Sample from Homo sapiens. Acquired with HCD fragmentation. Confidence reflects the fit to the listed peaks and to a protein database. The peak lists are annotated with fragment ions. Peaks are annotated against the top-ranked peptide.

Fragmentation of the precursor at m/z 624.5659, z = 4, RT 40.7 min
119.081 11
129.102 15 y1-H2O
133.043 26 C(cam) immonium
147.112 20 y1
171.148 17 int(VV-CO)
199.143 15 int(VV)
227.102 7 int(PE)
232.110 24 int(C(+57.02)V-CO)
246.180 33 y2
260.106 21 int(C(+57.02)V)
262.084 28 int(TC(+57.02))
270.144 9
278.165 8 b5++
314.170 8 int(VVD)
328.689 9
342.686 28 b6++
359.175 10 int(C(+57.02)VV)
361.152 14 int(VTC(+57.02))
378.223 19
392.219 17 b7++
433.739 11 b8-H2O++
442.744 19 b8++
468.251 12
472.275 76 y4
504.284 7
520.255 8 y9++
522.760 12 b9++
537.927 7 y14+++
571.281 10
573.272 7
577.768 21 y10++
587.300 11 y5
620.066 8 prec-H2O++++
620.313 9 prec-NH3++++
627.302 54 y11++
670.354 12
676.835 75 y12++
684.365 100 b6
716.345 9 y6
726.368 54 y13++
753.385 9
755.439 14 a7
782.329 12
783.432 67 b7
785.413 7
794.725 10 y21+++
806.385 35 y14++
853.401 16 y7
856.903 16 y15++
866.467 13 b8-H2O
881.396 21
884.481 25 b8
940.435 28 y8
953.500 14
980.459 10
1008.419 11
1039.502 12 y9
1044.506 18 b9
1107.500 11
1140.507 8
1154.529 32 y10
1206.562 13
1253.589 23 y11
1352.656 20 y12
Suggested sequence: ISRTPEVTC(+57.02)VVVDVSHEDPEVK
Reliability: very strong, 99%
Could also be: none in contention
Calculated monoisotopic mass: 2494.2374 Da | Mass error: -1.1 ppm | Matched intensity: 84% | Measured neutral mass: 2494.234 Da | Order not shown by the fragments: S2-P5, P19-E20